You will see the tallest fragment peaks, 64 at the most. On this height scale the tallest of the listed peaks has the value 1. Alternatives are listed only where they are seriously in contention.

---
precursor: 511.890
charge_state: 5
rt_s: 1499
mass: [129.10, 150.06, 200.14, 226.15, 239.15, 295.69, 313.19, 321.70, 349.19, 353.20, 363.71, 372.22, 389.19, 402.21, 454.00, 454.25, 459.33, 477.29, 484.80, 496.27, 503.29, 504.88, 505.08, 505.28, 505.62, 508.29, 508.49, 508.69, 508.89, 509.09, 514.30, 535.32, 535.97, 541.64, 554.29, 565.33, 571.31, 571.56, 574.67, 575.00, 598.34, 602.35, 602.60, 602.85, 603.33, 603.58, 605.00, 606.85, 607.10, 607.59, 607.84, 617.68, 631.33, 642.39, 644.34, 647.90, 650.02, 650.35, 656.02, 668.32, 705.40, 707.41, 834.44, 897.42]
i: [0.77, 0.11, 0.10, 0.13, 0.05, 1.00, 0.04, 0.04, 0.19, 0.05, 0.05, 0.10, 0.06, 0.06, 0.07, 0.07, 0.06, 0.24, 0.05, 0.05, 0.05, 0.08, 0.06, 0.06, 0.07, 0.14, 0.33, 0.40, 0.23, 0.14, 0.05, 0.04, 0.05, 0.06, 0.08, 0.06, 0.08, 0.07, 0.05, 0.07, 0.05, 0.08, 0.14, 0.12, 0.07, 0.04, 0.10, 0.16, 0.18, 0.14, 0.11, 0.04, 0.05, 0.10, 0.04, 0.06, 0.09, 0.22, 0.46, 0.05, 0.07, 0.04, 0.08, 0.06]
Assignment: KKQEKTPKTPKGPSSVEDIKAKM
Assignment confidence: 99%
Close rivals: none
PTMs: none; Chemical formula: C111H195N31O35S; Intensity explained: 70%; Cleavages seen: 16 of 22; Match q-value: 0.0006; From protein: Nucleophosmin (NPM1, P06748); Taxon: Homo sapiens; Termini: one end was not made by the enzyme
Ion assignments: 129.10 b2^2; 150.06 y1; 200.14 int KA; 226.15 int PK; 239.15 y4^2; 295.69 y5^2; 313.19 b5-NH3^2; 321.70 b5^2; 349.19 y3; 353.20 y6^2; 363.71 b6-NH3^2; 372.22 b6^2; 402.21 y11^3; 477.29 y4; 484.80 b8^2; 496.27 y14^3; 508.29 precursor-H2O^5; 508.49 precursor-NH3^5; 508.69 precursor-NH3^5 13C; 508.89 precursor-NH3^5 13C2; 509.09 precursor-NH3^5 13C3; 514.30 b4; 535.32 b9^2; 541.64 b15^3; 554.29 y10^2; 574.67 b16^3; 575.00 b16^3 13C; 605.00 y17^3; 617.68 b17^3; 631.33 y12^2; 642.39 b5; 647.90 b11^2; 656.02 b18^3; 705.40 y6; 834.44 y7

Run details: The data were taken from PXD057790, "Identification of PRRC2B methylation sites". Source species: Homo sapiens. Recorded for this sample: strain: HEK 293T; extract: chymotrypsin digest. Protein digestion was performed with chymotrypsin. Spectra were acquired by HCD fragmentation; the instrument was Q Exactive.